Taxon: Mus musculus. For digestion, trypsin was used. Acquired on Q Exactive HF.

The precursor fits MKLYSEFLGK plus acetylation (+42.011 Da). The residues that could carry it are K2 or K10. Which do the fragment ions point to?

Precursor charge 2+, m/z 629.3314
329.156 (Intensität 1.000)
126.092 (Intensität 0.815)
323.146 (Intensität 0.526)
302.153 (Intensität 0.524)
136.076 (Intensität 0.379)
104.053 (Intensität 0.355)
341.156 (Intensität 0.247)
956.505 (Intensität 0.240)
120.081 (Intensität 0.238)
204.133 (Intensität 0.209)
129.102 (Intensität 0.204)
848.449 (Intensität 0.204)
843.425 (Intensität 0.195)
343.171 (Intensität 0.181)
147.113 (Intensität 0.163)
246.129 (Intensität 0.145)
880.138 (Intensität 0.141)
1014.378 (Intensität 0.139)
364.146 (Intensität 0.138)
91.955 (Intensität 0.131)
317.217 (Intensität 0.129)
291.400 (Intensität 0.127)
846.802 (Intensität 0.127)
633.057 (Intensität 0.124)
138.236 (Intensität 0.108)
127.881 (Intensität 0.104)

The modification sits at K2, so the peptide is MK[Acetyl]LYSEFLGK. ion(s): y2 at 204.133, b2 at 302.153 and y8 at 956.505 | fits: K2 | does not fit: K10.

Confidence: 95%
Matched peaks:
- immonium M, 104.053
- immonium F, 120.081
- immonium K(ac)-NH3, 126.092
- y1-H2O, 129.102
- immonium Y, 136.076
- y1, 147.113
- y2, 204.133
- b2, 302.153
- y3, 317.217
- y7, 843.425
- y8, 956.505